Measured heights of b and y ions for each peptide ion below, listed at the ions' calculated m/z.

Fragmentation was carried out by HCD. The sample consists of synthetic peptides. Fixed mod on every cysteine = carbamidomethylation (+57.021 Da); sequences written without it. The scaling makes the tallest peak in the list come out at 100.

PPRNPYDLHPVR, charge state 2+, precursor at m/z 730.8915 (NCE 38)
175.119 / 86 y1
351.214 / 18 b3
371.240 / 34 y3
420.704 / 7 b7 2+
465.257 / 8 b4
508.299 / 10 y4
545.775 / 16 b9 2+
621.383 / 100 y5
633.839 / 23 y10 2+
682.365 / 24 y11 2+
840.400 / 88 b7
953.484 / 19 b8
996.526 / 38 y8
1090.543 / 29 b9
1110.569 / 27 y9
1286.664 / 10 b11

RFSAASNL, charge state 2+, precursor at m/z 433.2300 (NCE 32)
132.102 / 27 y1
246.145 / 7 y2
267.145 / 1 b5 2+
304.177 / 4 b2
310.661 / 3 b6 2+
391.209 / 13 b3
462.246 / 85 b4
533.283 / 100 b5
620.315 / 38 b6
734.358 / 52 b7

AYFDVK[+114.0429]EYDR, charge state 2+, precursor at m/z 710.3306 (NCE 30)
175.119 / 22 y1
235.108 / 66 b2
290.146 / 12 y2
382.176 / 7 b3
412.698 / 5 y5 2+
453.209 / 24 y3
462.233 / 21 y6 2+
497.203 / 21 b4
519.746 / 8 y7 2+
582.252 / 54 y4
593.280 / 49 y8 2+
596.271 / 5 b5
674.812 / 11 y9 2+
824.390 / 97 y5
838.409 / 3 b6
923.458 / 56 y6
967.452 / 1 b7
1038.485 / 100 y7
1185.553 / 83 y8
1348.617 / 1 y9

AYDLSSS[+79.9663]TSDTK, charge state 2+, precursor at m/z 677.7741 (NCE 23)
147.113 / 10 y1
235.108 / 34 b2
248.160 / 16 y2
350.135 / 96 b3
363.187 / 5 y3
450.219 / 9 y4
463.219 / 25 b4
550.251 / 15 b5
551.267 / 11 y5
560.724 / 10 y10 2+
642.256 / 17 y11 2+
718.266 / 9 y6
805.298 / 35 y7
892.330 / 100 y8
1005.414 / 41 y9
1107.388 / 6 b10
1120.441 / 82 y10

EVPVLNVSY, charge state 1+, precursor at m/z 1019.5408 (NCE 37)
182.081 / 20 y1
229.118 / 100 b2
269.113 / 36 y2
326.171 / 69 b3
368.182 / 5 y3
425.239 / 45 b4
538.324 / 18 b5
652.366 / 17 b6
791.430 / 4 y7

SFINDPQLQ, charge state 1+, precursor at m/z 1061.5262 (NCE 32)
147.076 / 8 y1
235.108 / 22 b2
260.160 / 21 y2
348.192 / 9 b3
388.219 / 5 y3
462.235 / 5 b4
485.272 / 100 y4
577.262 / 17 b5
600.299 / 6 y5
674.314 / 5 b6
714.342 / 2 y6
802.373 / 12 b7
827.426 / 2 y7
915.457 / 10 b8